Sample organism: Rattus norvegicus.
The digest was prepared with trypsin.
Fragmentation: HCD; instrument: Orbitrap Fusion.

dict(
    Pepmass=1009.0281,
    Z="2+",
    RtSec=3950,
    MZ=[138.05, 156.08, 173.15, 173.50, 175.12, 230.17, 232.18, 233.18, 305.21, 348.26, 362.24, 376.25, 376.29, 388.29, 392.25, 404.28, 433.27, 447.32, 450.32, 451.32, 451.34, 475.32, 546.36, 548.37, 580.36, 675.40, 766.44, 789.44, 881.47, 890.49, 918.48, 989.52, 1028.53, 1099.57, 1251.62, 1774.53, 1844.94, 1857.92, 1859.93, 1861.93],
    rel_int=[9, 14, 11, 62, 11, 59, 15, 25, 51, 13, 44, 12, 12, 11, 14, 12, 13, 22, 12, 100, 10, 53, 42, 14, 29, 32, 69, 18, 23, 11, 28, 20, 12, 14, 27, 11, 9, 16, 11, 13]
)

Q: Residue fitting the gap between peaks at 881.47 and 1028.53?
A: The separation is 147.06, consistent with phenylalanine (F) at residue mass 147.07.

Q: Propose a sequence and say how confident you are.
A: [+304.2071]-GIAENEAFDWEK[+304.2071]
Assignment confidence: 0.99

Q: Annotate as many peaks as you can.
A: 305.21 -> whole tag | 362.24 -> b1+ | 447.32 -> a2+ | 451.32 -> y1+ | 475.32 -> b2+ | 546.36 -> b3+ | 580.36 -> y2+ | 675.40 -> b4+ | 766.44 -> y3+ | 789.44 -> b5+ | 881.47 -> y4+ | 890.49 -> a6+ | 918.48 -> b6+ | 989.52 -> b7+ | 1028.53 -> y5+ | 1099.57 -> y6+ | 1251.62 -> b9+

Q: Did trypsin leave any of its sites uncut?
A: No missed sites.

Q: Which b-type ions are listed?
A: b1, b2, b3, b4, b5, b6, b7 and b9.

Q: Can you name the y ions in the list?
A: y1, y2, y3, y4, y5 and y6.

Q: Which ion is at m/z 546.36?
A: m/z 546.36 is labelled b3+, which refers to the first 3 residues (GIA), charge 1+.